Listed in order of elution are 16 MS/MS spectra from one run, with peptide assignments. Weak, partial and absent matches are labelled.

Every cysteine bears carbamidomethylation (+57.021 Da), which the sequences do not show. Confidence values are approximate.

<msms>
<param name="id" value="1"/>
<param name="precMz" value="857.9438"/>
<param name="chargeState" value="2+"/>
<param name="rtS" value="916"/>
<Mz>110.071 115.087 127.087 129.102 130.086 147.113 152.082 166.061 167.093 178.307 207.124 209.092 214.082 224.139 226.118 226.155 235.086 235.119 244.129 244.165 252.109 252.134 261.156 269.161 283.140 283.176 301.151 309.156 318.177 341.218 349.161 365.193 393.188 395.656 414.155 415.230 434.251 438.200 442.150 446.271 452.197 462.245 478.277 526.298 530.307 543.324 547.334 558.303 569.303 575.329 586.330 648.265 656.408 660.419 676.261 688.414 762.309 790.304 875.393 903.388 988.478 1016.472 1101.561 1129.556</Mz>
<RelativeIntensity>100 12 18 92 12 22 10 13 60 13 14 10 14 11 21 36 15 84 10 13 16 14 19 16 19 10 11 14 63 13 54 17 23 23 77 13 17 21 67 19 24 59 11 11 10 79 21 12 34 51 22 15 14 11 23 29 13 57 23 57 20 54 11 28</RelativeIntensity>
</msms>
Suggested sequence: SCGHPHNLLLPK[Carbamyl]GNK
Reliability: 0.85
Not ruled out: none of these, 0.15
Matched intensity: 62%
Fragment matches:
* 110.071 = H immonium
* 129.102 = y1-H2O
* 130.086 = y1-NH3
* 147.113 = y1
* 244.129 = y2-NH3
* 261.156 = y2
* 301.151 = y3-NH3
* 318.177 = y3
* 341.218 = internal NLL
* 349.161 = internal PHN
* 365.193 = internal HNL
* 395.656 = b7^2
* 414.155 = a4
* 442.150 = b4
* 452.197 = b8^2
* 462.245 = internal PHNL
* 478.277 = internal HNLL
* 569.303 = y5-NH3
* 575.329 = internal PHNLL
* 586.330 = y5
* 648.265 = a6
* 676.261 = b6
* 688.414 = internal PHNLLL
* 762.309 = a7
* 790.304 = b7
* 875.393 = a8
* 903.388 = b8
* 988.478 = a9
* 1016.472 = b9
* 1101.561 = a10
* 1129.556 = b10

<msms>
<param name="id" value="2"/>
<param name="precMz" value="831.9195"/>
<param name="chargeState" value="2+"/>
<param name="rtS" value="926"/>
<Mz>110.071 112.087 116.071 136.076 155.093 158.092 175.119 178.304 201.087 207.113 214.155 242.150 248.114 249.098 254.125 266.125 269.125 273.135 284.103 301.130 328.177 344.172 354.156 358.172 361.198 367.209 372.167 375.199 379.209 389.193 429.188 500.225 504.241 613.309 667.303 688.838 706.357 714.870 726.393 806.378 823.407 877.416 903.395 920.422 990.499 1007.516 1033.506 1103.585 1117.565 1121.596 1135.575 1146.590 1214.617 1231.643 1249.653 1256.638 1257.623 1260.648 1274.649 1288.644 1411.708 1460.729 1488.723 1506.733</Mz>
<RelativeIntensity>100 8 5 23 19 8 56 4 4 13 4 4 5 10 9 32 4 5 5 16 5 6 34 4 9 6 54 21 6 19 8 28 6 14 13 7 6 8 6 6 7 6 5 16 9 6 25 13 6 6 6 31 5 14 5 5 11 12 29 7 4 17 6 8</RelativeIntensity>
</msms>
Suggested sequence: AYHQLLNRYEAER
Reliability: 0.99
Matched intensity: 76%
Fragment matches:
* 110.071 = H immonium
* 112.087 = R-NH3 immonium
* 136.076 = Y immonium
* 158.092 = y1-NH3
* 175.119 = y1
* 201.087 = internal EA
* 207.113 = a2
* 214.155 = internal QL-CO
* 242.150 = internal QL
* 266.125 = internal HQ
* 273.135 = internal YH-CO
* 301.130 = internal YH
* 344.172 = a3
* 354.156 = b3-H2O
* 358.172 = y3-NH3
* 372.167 = b3
* 375.199 = y3
* 379.209 = internal HQL
* 429.188 = internal YHQ
* 500.225 = b4
* 504.241 = y4
* 613.309 = b5
* 667.303 = y5
* 706.357 = y11-NH3^2
* 714.870 = y11^2
* 726.393 = b6
* 806.378 = y6-NH3
* 823.407 = y6
* 920.422 = y7-NH3
* 1033.506 = y8-NH3
* 1146.590 = y9-NH3
* 1260.648 = a10
* 1274.649 = y10-NH3
* 1288.644 = b10
* 1411.708 = y11-NH3
* 1460.729 = a12
* 1488.723 = b12

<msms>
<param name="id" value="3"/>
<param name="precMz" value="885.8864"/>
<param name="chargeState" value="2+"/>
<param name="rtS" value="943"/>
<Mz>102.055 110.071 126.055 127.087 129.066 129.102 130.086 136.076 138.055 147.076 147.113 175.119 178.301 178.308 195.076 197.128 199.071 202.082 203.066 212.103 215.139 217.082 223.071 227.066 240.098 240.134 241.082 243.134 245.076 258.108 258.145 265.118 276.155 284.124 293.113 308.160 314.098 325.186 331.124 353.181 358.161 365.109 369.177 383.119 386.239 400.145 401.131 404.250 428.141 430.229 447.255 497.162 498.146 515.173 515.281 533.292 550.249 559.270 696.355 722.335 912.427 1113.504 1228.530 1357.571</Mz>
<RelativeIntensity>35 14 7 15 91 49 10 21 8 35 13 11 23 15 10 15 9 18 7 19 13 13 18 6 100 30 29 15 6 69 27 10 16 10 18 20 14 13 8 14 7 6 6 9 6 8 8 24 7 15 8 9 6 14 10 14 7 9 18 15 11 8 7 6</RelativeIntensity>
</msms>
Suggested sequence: none found

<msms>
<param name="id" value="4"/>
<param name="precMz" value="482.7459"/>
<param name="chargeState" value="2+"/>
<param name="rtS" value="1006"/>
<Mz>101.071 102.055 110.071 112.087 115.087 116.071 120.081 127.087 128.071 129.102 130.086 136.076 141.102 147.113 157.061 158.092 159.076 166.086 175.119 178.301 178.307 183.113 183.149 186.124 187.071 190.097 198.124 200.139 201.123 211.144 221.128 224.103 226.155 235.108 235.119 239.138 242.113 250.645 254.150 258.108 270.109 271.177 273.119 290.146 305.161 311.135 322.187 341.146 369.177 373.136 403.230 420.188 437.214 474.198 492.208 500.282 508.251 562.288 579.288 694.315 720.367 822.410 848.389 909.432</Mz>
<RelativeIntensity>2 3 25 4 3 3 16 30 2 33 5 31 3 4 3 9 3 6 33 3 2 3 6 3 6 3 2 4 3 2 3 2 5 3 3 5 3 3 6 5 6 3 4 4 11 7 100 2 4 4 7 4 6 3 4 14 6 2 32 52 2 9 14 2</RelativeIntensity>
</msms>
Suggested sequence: [Carbamyl]-VKDAADFR
Reliability: 0.60
Not ruled out: VK[Carbamyl]DAADFR, 0.25; none of these, 0.15
From protein: Calponin-homology (CH) domain-containing protein (O3P69_012876, A0AAW0TUK1)
Fragment matches, assuming the first:
* 112.087 = R-NH3 immonium
* 115.087 = a1
* 120.081 = F immonium
* 158.092 = y1-NH3
* 159.076 = internal DA-CO
* 175.119 = y1
* 187.071 = internal DA
* 254.150 = b2-NH3
* 258.108 = internal DAA
* 271.177 = b2
* 290.146 = y5^2
* 305.161 = y2-NH3
* 322.187 = y2
* 369.177 = b3-NH3
* 373.136 = internal DAAD
* 420.188 = y3-NH3
* 437.214 = y3
* 508.251 = y4
* 579.288 = y5
* 694.315 = y6
* 822.410 = y7

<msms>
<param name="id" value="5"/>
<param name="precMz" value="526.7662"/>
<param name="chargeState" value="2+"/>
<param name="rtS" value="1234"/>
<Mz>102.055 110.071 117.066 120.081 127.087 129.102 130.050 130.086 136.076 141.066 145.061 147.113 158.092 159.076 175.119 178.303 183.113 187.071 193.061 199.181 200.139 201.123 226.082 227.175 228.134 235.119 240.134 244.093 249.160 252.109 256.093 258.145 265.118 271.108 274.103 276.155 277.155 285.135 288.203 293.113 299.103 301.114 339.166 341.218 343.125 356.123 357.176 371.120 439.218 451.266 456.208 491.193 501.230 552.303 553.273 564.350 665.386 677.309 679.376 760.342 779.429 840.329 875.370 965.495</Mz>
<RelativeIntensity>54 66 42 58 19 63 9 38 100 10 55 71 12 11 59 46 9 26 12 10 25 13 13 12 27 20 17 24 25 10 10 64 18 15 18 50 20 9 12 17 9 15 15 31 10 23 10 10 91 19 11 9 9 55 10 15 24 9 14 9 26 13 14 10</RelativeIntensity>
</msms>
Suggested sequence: SGENLLYEK
Reliability: 0.99
Matched intensity: 66%
Fragment matches:
* 102.055 = E immonium
* 117.066 = a2
* 129.102 = y1-H2O
* 130.086 = y1-NH3
* 136.076 = Y immonium
* 145.061 = b2
* 147.113 = y1
* 159.076 = internal GE-CO
* 187.071 = internal GE
* 199.181 = internal LL-CO
* 200.139 = internal NL-CO
* 226.082 = internal EN-H2O
* 227.175 = internal LL
* 228.134 = internal NL
* 244.093 = internal EN
* 249.160 = internal LY-CO
* 256.093 = b3-H2O
* 258.145 = y2-H2O
* 265.118 = internal YE-CO
* 274.103 = b3
* 276.155 = y2
* 277.155 = internal LY
* 293.113 = internal YE
* 301.114 = internal GEN
* 339.166 = internal ENL-H2O
* 341.218 = internal NLL
* 357.176 = internal ENL
* 371.120 = b4-NH3
* 439.218 = y3
* 501.230 = b5
* 552.303 = y4
* 665.386 = y5
* 779.429 = y6
* 965.495 = y8

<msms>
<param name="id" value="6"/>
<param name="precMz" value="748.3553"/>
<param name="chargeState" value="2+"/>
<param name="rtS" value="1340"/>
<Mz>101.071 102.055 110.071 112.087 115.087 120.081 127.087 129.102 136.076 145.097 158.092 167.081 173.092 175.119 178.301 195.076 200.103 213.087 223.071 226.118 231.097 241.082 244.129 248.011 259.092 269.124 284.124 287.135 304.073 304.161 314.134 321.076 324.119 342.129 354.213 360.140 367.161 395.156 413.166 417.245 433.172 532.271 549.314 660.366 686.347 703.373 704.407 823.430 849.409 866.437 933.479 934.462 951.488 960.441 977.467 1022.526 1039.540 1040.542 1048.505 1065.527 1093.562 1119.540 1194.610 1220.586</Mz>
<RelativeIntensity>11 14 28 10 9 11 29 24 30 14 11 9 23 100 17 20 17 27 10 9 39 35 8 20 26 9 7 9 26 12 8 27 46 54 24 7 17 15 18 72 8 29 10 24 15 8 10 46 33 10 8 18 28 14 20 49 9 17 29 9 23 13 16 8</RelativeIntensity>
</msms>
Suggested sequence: not identified

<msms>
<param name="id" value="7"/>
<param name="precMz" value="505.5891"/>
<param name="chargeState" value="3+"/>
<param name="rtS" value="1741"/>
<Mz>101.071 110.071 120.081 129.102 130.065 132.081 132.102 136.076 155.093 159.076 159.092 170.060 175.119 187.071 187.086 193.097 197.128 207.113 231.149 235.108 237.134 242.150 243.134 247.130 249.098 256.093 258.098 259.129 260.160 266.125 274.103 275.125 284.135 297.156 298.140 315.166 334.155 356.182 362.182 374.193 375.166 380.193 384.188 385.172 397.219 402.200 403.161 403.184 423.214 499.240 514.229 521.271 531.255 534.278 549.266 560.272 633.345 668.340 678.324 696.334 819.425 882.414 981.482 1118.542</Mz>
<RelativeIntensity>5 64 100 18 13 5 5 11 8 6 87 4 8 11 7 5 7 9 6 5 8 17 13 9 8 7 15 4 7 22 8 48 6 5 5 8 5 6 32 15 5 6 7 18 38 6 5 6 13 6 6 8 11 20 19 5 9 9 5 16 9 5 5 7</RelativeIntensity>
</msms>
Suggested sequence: KGESFFWVHHQL
Reliability: 0.99
Matched intensity: 79%
Fragment matches:
* 101.071 = Q immonium
* 110.071 = H immonium
* 120.081 = F immonium
* 132.102 = y1
* 159.076 = internal GE-CO
* 159.092 = W immonium
* 187.071 = internal GE
* 207.113 = internal SF-CO
* 235.108 = internal SF
* 237.134 = internal VH
* 242.150 = y2-H2O
* 243.134 = y2-NH3
* 247.130 = internal HH-CO
* 256.093 = internal GES-H2O
* 259.129 = y4-NH3^2
* 260.160 = y2
* 266.125 = internal HQ
* 274.103 = internal GES
* 275.125 = internal HH
* 297.156 = b3-H2O
* 298.140 = b3-NH3
* 315.166 = b3
* 334.155 = internal FW
* 374.193 = internal VHH
* 380.193 = y3-NH3
* 384.188 = b4-H2O
* 385.172 = b4-NH3
* 397.219 = y3
* 402.200 = b4
* 403.184 = internal HHQ
* 423.214 = internal WVH
* 521.271 = a5
* 531.255 = b5-H2O
* 534.278 = y4
* 549.266 = b5
* 560.272 = internal WVHH
* 633.345 = y5
* 668.340 = a6
* 678.324 = b6-H2O
* 696.334 = b6
* 819.425 = y6
* 882.414 = b7
* 981.482 = b8
* 1118.542 = b9

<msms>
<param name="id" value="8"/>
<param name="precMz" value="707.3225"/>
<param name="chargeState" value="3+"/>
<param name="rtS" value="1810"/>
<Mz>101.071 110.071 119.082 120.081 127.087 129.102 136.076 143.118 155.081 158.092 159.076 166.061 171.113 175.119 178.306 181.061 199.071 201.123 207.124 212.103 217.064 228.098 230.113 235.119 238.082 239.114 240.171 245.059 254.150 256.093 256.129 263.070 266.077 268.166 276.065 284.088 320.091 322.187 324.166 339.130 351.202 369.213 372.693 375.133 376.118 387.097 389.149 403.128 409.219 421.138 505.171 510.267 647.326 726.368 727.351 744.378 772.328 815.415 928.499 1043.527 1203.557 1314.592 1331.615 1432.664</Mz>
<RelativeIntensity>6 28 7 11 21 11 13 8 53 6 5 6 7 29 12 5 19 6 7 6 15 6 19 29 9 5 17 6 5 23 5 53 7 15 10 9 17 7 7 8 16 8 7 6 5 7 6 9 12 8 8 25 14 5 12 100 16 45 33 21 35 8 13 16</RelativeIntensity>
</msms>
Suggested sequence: M[Oxidation]DGTPGITQCDIAPHTSFR
Reliability: 0.99
Matched intensity: 81%
From protein: Uncharacterized protein (O3P69_005600, A0AAW0U6F9)
Fragment matches:
* 101.071 = Q immonium
* 110.071 = H immonium
* 120.081 = F immonium
* 127.087 = internal PG-CO
* 143.118 = internal GI-CO
* 155.081 = internal PG
* 158.092 = y1-NH3
* 159.076 = internal GT
* 171.113 = internal GI
* 175.119 = y1
* 199.071 = b2-CH4SO
* 207.124 = internal PH-CO
* 212.103 = internal TQ-H2O
* 230.113 = internal TQ
* 235.119 = internal PH
* 239.114 = internal HT
* 245.059 = b2-H2O
* 256.093 = b3-CH4SO
* 256.129 = internal GTP
* 263.070 = b2
* 268.166 = internal PGI
* 276.065 = internal CD
* 320.091 = b3
* 322.187 = y2
* 324.166 = y5^2
* 369.213 = internal TPGI
* 372.693 = y6^2
* 389.149 = internal CDI
* 403.128 = b4-H2O
* 409.219 = y3
* 421.138 = b4
* 505.171 = internal TQCD
* 510.267 = y4
* 647.326 = y5
* 726.368 = y6-H2O
* 727.351 = y6-NH3
* 744.378 = y6
* 815.415 = y7
* 928.499 = y8
* 1043.527 = y9
* 1203.557 = y10
* 1314.592 = y11-NH3
* 1331.615 = y11
* 1432.664 = y12

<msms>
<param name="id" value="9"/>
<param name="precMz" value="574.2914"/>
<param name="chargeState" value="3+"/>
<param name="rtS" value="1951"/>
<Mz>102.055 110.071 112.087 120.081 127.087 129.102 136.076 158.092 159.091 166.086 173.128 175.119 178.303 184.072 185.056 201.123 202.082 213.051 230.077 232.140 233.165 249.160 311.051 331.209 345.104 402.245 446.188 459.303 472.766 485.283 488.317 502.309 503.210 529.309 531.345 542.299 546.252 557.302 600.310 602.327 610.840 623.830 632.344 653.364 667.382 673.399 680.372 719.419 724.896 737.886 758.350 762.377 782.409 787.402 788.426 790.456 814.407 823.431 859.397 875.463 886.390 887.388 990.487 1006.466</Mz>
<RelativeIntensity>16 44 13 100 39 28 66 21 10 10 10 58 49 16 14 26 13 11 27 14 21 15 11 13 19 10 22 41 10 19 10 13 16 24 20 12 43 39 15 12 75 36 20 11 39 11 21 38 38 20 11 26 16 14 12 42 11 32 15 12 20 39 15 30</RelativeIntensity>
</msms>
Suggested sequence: no confident match

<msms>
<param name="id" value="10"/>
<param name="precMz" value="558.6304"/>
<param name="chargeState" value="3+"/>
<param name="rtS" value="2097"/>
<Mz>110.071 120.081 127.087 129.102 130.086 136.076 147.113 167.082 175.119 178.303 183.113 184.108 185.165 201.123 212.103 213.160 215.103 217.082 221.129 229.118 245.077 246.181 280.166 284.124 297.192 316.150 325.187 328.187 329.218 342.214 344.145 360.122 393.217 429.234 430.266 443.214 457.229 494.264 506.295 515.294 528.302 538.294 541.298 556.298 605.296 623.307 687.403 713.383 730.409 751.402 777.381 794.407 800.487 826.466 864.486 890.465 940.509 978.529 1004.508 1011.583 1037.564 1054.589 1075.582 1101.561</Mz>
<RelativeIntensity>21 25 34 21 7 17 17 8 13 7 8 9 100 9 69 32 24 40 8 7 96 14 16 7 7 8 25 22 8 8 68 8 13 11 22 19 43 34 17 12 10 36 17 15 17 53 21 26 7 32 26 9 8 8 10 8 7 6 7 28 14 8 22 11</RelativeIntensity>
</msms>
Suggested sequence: unknown

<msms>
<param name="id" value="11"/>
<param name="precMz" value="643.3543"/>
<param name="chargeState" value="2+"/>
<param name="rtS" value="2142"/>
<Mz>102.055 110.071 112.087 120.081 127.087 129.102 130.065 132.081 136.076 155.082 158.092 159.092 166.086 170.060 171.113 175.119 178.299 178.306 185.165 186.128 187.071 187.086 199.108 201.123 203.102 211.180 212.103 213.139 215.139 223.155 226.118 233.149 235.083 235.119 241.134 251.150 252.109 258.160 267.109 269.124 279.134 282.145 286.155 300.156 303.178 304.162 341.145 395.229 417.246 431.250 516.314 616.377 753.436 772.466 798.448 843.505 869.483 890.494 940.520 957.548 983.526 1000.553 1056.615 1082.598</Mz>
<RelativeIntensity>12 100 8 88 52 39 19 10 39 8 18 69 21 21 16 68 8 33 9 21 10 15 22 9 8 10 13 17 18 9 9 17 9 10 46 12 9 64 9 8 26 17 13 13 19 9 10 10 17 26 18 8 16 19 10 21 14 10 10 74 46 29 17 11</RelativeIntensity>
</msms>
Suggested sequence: unknown

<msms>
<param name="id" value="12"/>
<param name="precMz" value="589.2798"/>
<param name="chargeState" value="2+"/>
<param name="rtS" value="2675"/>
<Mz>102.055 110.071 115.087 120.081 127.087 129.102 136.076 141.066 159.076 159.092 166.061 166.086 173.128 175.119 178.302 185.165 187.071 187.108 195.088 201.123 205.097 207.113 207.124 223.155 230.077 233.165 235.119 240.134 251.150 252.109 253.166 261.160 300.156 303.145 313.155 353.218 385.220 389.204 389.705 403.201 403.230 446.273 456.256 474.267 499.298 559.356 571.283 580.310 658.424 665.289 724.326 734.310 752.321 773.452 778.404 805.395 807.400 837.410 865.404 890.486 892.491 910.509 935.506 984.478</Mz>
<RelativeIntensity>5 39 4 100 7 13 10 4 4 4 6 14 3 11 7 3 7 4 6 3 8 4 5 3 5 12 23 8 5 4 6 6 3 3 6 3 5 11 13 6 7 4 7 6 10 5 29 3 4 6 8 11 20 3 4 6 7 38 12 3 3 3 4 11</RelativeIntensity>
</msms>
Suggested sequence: YRDTESLFF
Reliability: 0.70
Not ruled out: none of these, 0.30
Fragment matches:
* 102.055 = E immonium
* 120.081 = F immonium
* 136.076 = Y immonium
* 166.086 = y1
* 303.145 = b2-NH3
* 313.155 = y2
* 665.289 = b5
* 724.326 = a6
* 734.310 = b6-H2O
* 752.321 = b6
* 837.410 = a7
* 865.404 = b7

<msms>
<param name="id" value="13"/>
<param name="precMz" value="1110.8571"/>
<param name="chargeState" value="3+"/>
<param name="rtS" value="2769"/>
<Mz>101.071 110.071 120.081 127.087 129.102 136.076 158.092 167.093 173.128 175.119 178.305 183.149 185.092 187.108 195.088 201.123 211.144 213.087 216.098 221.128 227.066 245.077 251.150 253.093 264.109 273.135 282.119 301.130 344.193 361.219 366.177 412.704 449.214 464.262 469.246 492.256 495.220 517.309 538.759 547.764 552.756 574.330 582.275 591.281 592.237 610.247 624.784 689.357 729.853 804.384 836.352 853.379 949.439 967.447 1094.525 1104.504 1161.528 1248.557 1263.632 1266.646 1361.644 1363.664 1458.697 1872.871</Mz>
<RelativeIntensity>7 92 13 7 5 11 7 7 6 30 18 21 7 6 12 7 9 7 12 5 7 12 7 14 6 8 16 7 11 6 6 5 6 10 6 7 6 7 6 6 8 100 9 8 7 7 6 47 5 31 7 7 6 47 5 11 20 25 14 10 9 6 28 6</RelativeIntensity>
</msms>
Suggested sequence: EDIHDSRLQSLSQTFDPLSGHYDDGGVSVR
Reliability: 0.99
Matched intensity: 90%
From protein: Tyrosinase copper-binding domain-containing protein (O3P69_015327, A0AAW0T520)
Fragment matches:
* 101.071 = Q immonium
* 110.071 = H immonium
* 120.081 = F immonium
* 136.076 = Y immonium
* 158.092 = y1-NH3
* 167.093 = internal GH-CO
* 173.128 = internal SL-CO
* 175.119 = y1
* 183.149 = internal PL-CO
* 185.092 = internal DP-CO
* 187.108 = internal VS
* 195.088 = internal GH
* 201.123 = internal SL
* 211.144 = internal PL
* 213.087 = internal DP
* 216.098 = internal QS
* 227.066 = b2-H2O
* 245.077 = b2
* 251.150 = internal IH
* 253.093 = internal HD
* 264.109 = internal SGH-H2O
* 273.135 = internal HY-CO
* 282.119 = internal SGH
* 301.130 = internal HY
* 344.193 = y3-NH3
* 361.219 = y3
* 366.177 = internal DIH
* 492.256 = internal PLSGH
* 495.220 = b4
* 517.309 = y5
* 538.759 = b9-H2O^2
* 547.764 = b9^2
* 552.756 = y10^2
* 574.330 = y6
* 582.275 = b10-H2O^2
* 591.281 = b10^2
* 592.237 = b5-H2O
* 610.247 = b5
* 624.784 = y12^2
* 689.357 = y7
* 729.853 = y14^2
* 804.384 = y8
* 836.352 = b7-NH3
* 853.379 = b7
* 949.439 = b8-NH3
* 967.447 = y9
* 1094.525 = b9
* 1104.504 = y10
* 1161.528 = y11
* 1248.557 = y12
* 1361.644 = y13
* 1363.664 = b12-H2O
* 1458.697 = y14
* 1872.871 = b16

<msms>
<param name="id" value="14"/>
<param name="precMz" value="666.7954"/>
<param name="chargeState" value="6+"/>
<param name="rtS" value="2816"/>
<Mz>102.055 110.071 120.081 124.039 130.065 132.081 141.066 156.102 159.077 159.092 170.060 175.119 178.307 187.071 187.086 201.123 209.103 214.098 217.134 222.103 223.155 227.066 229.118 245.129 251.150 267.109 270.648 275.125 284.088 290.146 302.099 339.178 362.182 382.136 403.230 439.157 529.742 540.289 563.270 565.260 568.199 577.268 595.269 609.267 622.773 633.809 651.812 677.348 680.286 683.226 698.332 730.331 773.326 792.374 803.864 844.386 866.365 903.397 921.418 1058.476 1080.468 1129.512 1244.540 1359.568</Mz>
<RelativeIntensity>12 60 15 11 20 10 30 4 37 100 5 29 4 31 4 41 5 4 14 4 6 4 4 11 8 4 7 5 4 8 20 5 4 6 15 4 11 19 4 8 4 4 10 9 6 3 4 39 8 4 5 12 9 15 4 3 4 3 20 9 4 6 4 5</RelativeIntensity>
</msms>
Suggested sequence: GEDIGM[Oxidation]NTHHVTWHLEFPFWWDDAHEDHHIDR
Reliability: 0.90
Matched intensity: 78%
Fragment matches:
* 102.055 = E immonium
* 110.071 = H immonium
* 120.081 = F immonium
* 159.077 = a2
* 159.092 = W immonium
* 175.119 = y1
* 187.071 = b2
* 201.123 = internal VT
* 209.103 = internal AH
* 217.134 = internal FP-CO
* 223.155 = internal HL-CO
* 229.118 = internal DI
* 245.129 = internal FP
* 251.150 = internal HL
* 267.109 = internal HE
* 270.648 = y4^2
* 275.125 = internal HH
* 284.088 = b3-H2O
* 290.146 = y2
* 302.099 = b3
* 339.178 = y5^2
* 382.136 = internal HED
* 403.230 = y3
* 439.157 = internal DDAH
* 529.742 = y8^2
* 540.289 = y4
* 565.260 = y9^2
* 622.773 = y10^2
* 677.348 = y5
* 680.286 = y11^2
* 773.326 = y12^2
* 792.374 = y6
* 866.365 = y13^2
* 921.418 = y7
* 1058.476 = y8
* 1129.512 = y9
* 1244.540 = y10
* 1359.568 = y11

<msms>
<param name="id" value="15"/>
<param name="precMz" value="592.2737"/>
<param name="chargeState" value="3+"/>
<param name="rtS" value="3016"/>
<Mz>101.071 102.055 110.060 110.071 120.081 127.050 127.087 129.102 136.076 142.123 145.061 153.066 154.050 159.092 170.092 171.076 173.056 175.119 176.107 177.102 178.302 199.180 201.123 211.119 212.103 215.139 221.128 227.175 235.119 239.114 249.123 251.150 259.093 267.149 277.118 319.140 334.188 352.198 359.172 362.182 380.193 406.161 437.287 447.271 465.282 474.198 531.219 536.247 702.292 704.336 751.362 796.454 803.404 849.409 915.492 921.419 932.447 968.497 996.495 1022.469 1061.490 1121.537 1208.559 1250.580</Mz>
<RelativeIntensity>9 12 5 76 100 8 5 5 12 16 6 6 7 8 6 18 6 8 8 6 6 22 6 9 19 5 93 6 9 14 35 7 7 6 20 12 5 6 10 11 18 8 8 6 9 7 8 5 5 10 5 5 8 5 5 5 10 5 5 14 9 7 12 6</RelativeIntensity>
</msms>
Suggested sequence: TFFEEVTSRFPDHY
Reliability: 0.95
Matched intensity: 51%
From protein: beta-N-acetylhexosaminidase (O3P69_016133, A0AAW0SHX7)
Fragment matches:
* 102.055 = E immonium
* 110.071 = H immonium
* 120.081 = F immonium
* 136.076 = Y immonium
* 201.123 = internal VT
* 221.128 = a2
* 249.123 = b2
* 259.093 = internal EE
* 277.118 = internal FE
* 319.140 = y2
* 406.161 = internal FEE
* 531.219 = y4
* 921.419 = y7
* 1022.469 = y8
* 1121.537 = y9
* 1250.580 = y10

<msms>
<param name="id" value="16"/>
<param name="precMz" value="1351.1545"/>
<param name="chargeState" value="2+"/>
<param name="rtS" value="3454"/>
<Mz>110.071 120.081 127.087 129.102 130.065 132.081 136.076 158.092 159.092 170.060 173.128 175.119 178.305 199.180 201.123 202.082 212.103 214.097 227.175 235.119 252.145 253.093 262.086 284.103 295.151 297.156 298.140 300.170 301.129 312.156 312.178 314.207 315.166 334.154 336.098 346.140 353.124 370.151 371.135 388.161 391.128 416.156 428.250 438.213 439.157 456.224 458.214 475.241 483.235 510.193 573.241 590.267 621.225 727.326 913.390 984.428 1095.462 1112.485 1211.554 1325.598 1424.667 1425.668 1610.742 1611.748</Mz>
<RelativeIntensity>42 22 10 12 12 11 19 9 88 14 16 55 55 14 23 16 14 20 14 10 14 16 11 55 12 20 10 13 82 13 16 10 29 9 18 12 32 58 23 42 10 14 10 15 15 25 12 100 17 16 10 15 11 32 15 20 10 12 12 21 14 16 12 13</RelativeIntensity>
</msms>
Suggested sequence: WNSILLDTFWVNVQAGEHDYHR picked at isotope +1
Reliability: 0.99
Matched intensity: 75%
Fragment matches:
* 110.071 = H immonium
* 120.081 = F immonium
* 136.076 = Y immonium
* 158.092 = y1-NH3
* 159.092 = W immonium
* 173.128 = internal SI-CO
* 175.119 = y1
* 199.180 = internal IL-CO
* 201.123 = internal SI
* 202.082 = internal NS
* 227.175 = internal IL
* 253.093 = internal HD
* 284.103 = b2-NH3
* 295.151 = y2-NH3
* 297.156 = internal NSI-H2O
* 301.129 = b2
* 312.178 = y2
* 314.207 = internal SIL
* 315.166 = internal NSI
* 334.154 = internal FW
* 370.151 = b3-H2O
* 371.135 = b3-NH3
* 388.161 = b3
* 416.156 = internal HDY
* 428.250 = internal NSIL
* 439.157 = internal GEHD
* 458.214 = y3-NH3
* 475.241 = y3
* 483.235 = b4-H2O
* 573.241 = y4-NH3
* 590.267 = y4
* 727.326 = y5
* 913.390 = y7
* 984.428 = y8
* 1095.462 = y9-NH3
* 1112.485 = y9
* 1211.554 = y10
* 1325.598 = y11
* 1424.667 = y12
* 1425.668 = y12 iso1
* 1610.742 = y13
* 1611.748 = y13 iso1

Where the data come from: The sample was taken from Scylla paramamosain. Gill proteins extracted with 8 M urea and sonication, cleaned up, separated by SDS-PAGE in five fractions, in-gel trypsin digestion, fractions pooled; C18 nanoLC with 194 min gradient on Orbitrap Fusion Lumos, DDA HCD; MaxQuant LFQ. Proteins were cut into peptides with trypsin. Spectra were acquired by HCD fragmentation; the instrument was Orbitrap Fusion Lumos.